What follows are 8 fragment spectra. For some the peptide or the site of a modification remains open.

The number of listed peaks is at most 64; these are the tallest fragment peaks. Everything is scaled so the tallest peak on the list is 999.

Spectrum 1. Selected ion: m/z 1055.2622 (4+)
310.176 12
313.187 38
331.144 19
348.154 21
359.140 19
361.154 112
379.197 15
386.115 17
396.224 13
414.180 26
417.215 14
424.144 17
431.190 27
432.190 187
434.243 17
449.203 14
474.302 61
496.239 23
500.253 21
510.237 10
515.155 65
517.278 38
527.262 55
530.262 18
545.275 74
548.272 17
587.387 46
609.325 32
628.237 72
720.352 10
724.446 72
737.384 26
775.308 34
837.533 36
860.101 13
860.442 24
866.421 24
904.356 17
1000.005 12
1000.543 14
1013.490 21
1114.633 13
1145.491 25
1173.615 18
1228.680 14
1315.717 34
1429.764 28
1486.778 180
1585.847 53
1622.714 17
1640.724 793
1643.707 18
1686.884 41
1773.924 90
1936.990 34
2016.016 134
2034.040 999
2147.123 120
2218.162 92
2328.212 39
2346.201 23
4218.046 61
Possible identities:
- WEVQSGESNQMVHMNVLITC[Carbamidomethyl]VFAAFVLGAFIAGVAVYC[Carbamidomethyl] - 0.60
Assigned peaks:
mz,ion
1486.778,y14
4218.046,prec
1145.491,b10
1643.707,b14

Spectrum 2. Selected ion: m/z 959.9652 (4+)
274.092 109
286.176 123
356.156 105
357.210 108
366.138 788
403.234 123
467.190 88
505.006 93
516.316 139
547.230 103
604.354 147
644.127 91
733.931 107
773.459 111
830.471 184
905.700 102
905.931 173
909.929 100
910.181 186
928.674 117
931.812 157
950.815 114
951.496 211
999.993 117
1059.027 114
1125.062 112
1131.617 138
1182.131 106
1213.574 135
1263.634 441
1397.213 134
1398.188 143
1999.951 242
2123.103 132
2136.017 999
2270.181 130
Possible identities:
- SLGPNSC[Carbamidomethyl]SANGPGLYLIHGPNLYC[Carbamidomethyl]YSDVEK[Carbamidomethyl]LNAAK - 0.25
- SLGPNSC[Carbamidomethyl]SANGPGLYLIHGPNLYC[Carbamidomethyl]YSD[Carbamidomethyl]VEKLNAAK - 0.10
- SLGPNSC[Carbamidomethyl]SANGPGLYLIHGPNLYC[Carbamidomethyl]YSDVE[Carbamidomethyl]KLNAAK - 0.05
Positional isomers that this scan does not fully resolve.
Assigned peaks, assuming the first:
mz,ion
2136.017,y18
830.471,y7
516.316,y5
1131.617,y10
403.234,y4
999.993,y17^2
1125.062,y19^2

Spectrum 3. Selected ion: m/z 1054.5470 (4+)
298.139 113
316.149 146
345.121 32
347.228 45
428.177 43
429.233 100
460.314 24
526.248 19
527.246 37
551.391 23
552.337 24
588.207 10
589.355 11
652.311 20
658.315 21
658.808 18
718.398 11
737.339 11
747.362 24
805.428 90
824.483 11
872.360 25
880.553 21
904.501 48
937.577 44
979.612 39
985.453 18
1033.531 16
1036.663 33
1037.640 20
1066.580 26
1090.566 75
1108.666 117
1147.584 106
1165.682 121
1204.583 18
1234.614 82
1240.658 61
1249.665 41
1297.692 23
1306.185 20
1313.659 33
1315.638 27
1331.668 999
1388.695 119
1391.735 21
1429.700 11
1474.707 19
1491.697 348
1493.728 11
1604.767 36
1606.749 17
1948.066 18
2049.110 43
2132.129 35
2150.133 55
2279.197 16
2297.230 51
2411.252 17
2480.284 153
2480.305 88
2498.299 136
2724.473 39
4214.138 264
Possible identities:
- DTVIK[Carbamidomethyl]PLLVEPEGLEKETTFNSLLC[Carbamidomethyl]PSGGEVSEELSLK - 0.45
- DTVIKPLLVEPEGLEK[Carbamidomethyl]ETTFNSLLC[Carbamidomethyl]PSGGEVSEELSLK - 0.10
- DTVIKPLLVE[Carbamidomethyl]PEGLEKETTFNSLLC[Carbamidomethyl]PSGGEVSEELSLK - 0.10
Positional isomers that this scan does not fully resolve.
Assigned peaks, assuming the first:
mz,ion
1331.668,y13
1491.697,y14
2480.284,b22-H2O
316.149,b3
2498.299,b22
1165.682,b10
298.139,b3-H2O
1147.584,y11
429.233,b4
805.428,y7
1234.614,y12
1090.566,y10
1240.658,b22-H2O^2
2150.133,b19
2297.230,b20
904.501,y8
347.228,y3
937.577,b8
428.177,int. PSGGE
2049.110,b18
1249.665,b22^2
2724.473,b24
527.246,int. PSGGEV
1604.767,y15
2132.129,b19-H2O
1313.659,y13-H2O
345.121,int. C[Carbamidomethyl]PS
1066.580,b19-H2O^2
552.337,int. PLLVE
460.314,y4
1297.692,b23-NH3^2
1306.185,b23^2
526.248,int. PEGLE
1948.066,b17
2411.252,b21
1033.531,y9
2279.197,b20-H2O
589.355,y5
718.398,y6
824.483,b7
737.339,y14-H2O^2

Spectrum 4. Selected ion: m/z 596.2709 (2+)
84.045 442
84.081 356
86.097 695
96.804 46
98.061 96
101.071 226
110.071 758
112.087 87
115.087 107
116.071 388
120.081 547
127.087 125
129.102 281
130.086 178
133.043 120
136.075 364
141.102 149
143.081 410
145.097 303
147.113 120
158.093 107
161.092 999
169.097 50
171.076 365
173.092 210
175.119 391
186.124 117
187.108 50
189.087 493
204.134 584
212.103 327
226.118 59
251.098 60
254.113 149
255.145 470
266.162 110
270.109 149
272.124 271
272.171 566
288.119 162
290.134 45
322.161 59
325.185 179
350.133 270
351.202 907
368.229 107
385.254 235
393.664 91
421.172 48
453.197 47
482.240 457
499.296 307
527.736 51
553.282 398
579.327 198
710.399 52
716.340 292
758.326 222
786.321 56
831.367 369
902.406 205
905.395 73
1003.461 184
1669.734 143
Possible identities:
- TSTADYAMFK[Carbamidomethyl] - 0.70
Assigned peaks:
mz,ion
161.092,a2
351.202,y2
204.134,y1
120.081,immonium F
189.087,b2
482.240,y3
553.282,y4
831.367,y6
171.076,b2-H2O
136.075,immonium Y
716.340,y5
272.124,b3-H2O
350.133,int. ADY
902.406,y7
1003.461,y8
288.119,int. TAD
270.109,int. TAD-H2O
186.124,y1-H2O
187.108,y1-NH3
421.172,int. ADYA
290.134,b3

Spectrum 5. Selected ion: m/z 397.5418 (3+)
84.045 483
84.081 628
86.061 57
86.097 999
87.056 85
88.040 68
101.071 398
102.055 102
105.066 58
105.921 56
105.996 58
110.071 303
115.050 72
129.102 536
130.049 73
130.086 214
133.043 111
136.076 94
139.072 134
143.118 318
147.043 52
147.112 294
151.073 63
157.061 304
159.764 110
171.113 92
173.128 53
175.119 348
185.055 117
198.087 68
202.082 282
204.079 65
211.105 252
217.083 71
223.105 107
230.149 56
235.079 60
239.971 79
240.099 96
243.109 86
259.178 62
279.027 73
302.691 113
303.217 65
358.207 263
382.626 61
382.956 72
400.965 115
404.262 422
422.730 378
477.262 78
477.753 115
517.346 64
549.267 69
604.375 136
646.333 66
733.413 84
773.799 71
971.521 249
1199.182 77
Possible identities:
- SNQQESITKR - 0.99
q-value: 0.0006
Order taken from the database: S1-N2
Assigned peaks:
mz,ion
86.097,immonium L/I
84.081,immonium K-NH3
84.045,immonium E-H2O
404.262,y3
101.071,immonium Q
422.730,y7-NH3^2
175.119,y1
202.082,b2
358.207,y6-H2O^2
971.521,y8-H2O
604.375,y5
185.055,b2-NH3
302.691,y5^2
102.055,immonium E
87.056,immonium N
733.413,y6
303.217,y2
517.346,y4
259.178,y4^2

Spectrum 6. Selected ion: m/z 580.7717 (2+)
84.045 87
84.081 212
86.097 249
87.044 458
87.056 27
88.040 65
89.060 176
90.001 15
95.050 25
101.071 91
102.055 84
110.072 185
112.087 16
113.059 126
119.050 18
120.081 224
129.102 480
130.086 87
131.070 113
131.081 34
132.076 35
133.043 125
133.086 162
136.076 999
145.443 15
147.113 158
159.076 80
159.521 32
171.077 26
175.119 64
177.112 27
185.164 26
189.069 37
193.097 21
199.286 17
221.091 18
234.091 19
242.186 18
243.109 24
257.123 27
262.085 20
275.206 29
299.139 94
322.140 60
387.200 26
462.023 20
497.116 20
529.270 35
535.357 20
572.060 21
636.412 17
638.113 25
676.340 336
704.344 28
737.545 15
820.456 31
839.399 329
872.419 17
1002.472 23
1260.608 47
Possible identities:
- TGYYFD[Dehydrated]GISR - 0.65
- TGYYFDGIS[Dehydrated]R - 0.20
Positional isomers that this scan does not fully resolve.
Assigned peaks, assuming the first:
mz,ion
136.076,immonium Y
676.340,y6
839.399,y7
86.097,immonium L/I
120.081,immonium F
159.076,b2
175.119,y1
322.140,b3
529.270,y5
131.081,a2
1002.472,y8
193.097,int. GY-CO
221.091,int. GY
112.087,immonium R-NH3

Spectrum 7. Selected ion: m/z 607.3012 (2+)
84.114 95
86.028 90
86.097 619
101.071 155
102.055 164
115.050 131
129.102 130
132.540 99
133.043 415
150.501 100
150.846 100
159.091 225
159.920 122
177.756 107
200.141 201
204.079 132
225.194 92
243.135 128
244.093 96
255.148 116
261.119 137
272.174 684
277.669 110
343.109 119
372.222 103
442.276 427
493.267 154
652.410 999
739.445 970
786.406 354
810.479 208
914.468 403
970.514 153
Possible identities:
- GGEC[Carbamidomethyl]ASPLPGLR - 0.99
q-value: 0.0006
Order taken from the database: P7-L8, P9-R12
Assigned peaks:
mz,ion
652.410,y6
739.445,y7
86.097,immonium L/I
442.276,y4
133.043,immonium C(cam)
810.479,y8
102.055,immonium E
970.514,y9
115.050,b2
244.093,b3

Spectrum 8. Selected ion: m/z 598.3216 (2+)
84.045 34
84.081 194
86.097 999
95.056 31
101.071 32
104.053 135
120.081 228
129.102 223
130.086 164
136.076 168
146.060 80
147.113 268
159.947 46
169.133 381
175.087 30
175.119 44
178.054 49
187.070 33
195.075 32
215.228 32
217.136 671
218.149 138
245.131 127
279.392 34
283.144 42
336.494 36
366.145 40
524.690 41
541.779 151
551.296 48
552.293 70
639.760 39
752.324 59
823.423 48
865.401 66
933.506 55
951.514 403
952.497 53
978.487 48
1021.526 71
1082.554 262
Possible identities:
- IMELQDILAK + a sodium ion in place of a proton (+21.982 Da) (site open) - 0.90
Assigned peaks:
mz,ion
86.097,immonium L/I
217.136,a2
951.514,y8
147.113,y1
1082.554,y9
129.102,y1-H2O
84.081,immonium K-NH3
130.086,y1-NH3
541.779,y9^2
218.149,y2
104.053,immonium M
245.131,b2
865.401,b7
752.324,b6
933.506,y8-H2O
978.487,b8
84.045,immonium Q-NH3
101.071,immonium Q

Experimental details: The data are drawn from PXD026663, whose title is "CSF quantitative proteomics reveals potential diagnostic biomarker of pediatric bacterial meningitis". The specimen is from Homo sapiens. CSF 50 ul, RapigestSF denaturation, DTT reduction, IAM alkylation, overnight trypsin digestion, desalting; nanoLC (EASY-nLC 1000) Q Exactive Plus, 120 min gradient, DDA HCD. The proteins had been digested by trypsin. Note that fragments of known charge are reported as if singly charged.